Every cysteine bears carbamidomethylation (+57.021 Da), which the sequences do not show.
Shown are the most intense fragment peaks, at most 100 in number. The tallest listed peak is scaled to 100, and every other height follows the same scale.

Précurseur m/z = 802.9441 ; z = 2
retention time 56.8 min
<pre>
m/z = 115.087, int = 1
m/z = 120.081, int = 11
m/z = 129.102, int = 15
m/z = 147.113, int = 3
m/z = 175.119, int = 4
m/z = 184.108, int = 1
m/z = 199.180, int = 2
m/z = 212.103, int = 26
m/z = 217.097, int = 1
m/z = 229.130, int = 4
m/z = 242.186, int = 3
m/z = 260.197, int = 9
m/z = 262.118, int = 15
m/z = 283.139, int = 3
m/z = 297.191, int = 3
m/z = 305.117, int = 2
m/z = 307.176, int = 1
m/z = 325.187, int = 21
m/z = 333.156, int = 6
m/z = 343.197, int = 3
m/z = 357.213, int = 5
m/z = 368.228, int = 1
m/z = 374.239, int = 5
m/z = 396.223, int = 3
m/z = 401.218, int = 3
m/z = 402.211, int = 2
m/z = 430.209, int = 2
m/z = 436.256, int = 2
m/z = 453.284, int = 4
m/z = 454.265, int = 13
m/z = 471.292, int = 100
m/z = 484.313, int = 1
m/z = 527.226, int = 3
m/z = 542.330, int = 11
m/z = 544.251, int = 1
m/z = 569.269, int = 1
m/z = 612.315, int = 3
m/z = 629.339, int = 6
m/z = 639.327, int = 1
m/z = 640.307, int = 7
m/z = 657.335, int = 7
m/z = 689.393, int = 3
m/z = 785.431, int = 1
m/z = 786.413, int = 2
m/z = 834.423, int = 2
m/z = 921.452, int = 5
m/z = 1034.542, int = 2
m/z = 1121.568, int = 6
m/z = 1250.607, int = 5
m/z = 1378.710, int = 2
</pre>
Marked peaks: 120.081 immonium F, 1121.568 y9, 921.452 y7, 1250.607 y10, 175.119 y1, 1378.710 y11, 834.423 y6, 199.180 a2, 1034.542 y8, 484.313 b4
Proposed peptide: ILKESLSFFEVHR
Chance of being right: 90%
PTMs: none; Formula: C75H117N19O20; Calculated mass: 1603.8722 Da; Matched intensity: 12%; Bond coverage: 7 of 12; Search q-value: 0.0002; Protein: Phospho-2-dehydro-3-deoxyheptonate aldolase (SAMN04488557_4138, A0A1I7NWV3); Position in protein: 377-389; Neutral mass: 1603.874 Da; Order taken from the database: F8-H12

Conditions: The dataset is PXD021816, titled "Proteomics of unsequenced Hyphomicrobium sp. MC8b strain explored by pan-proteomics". The material is from Hyphomicrobium sp. MC8b. Recorded for this sample: strain: MC8b; material: cells; medium: mineral minimal medium; time: exponential phase; genome: PRJEB40967. The peptides result from digestion with trypsin. These spectra were measured on Q Exactive HF.